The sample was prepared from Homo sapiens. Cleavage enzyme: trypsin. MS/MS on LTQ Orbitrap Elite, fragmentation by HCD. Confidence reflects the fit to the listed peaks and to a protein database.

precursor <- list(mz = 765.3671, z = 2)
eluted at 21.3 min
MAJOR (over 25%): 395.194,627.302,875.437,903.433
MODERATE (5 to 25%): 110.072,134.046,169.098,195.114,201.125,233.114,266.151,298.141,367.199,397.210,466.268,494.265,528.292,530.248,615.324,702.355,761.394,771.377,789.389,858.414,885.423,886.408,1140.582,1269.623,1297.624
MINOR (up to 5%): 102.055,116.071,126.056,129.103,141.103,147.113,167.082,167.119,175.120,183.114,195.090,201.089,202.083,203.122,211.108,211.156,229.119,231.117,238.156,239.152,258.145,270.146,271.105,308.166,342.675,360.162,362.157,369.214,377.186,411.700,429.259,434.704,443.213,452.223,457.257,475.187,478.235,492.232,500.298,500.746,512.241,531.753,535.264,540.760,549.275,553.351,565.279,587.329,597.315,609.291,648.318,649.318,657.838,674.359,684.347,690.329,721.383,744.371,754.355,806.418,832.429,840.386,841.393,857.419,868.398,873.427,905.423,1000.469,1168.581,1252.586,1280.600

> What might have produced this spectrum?
RVNSASSSNPPAEVD 0.99

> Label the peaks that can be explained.
102.055 is imm(E), 134.046 is y1, 141.103 is int. PA-CO, 167.119 is int. PP-CO, 169.098 is int. PA, 195.114 is int. PP, 201.089 is int. AE, 201.125 is int. EV-CO, 202.083 is int. NS, 211.108 is int. EV-H2O, 229.119 is int. EV, 233.114 is y2, 239.152 is b2-NH3, 266.151 is int. PPA, 298.141 is int. PAE, 342.675 is b7-H2O 2+, 362.157 is y3, 395.194 is b8 2+, 397.210 is int. PAEV, 429.259 is a4, 443.213 is b9-H2O 2+, 452.223 is b9 2+, 457.257 is b4, 492.232 is b10-NH3 2+, 494.265 is int. PPAEV, 500.298 is a5, 500.746 is b10 2+, 512.241 is y5-H2O, 528.292 is b5, 530.248 is y5, 540.760 is b11-NH3 2+, 549.275 is b11 2+, 587.329 is a6, 597.315 is b6-H2O, 609.291 is y6-H2O, 615.324 is b6, 627.302 is y6, 649.318 is b13 2+, 674.359 is a7, 684.347 is b7-H2O, 690.329 is b14-NH3 2+, 702.355 is b7, 761.394 is a8, 771.377 is b8-H2O, 789.389 is b8, 875.437 is a9, 885.423 is b9-H2O, 886.408 is b9-NH3, 903.433 is b9, 1140.582 is a12, 1168.581 is b12, 1269.623 is a13, 1280.600 is b13-NH3, 1297.624 is b13

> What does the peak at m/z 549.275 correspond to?
m/z 549.275 is b11 2+: the first 11 residues (RVNSASSSNPP), charge 2+.

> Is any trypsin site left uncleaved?
Uncut after R1; total 1.

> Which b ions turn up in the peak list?
b4, b5, b6, b7, b8, b9, b10, b11, b12 and b13.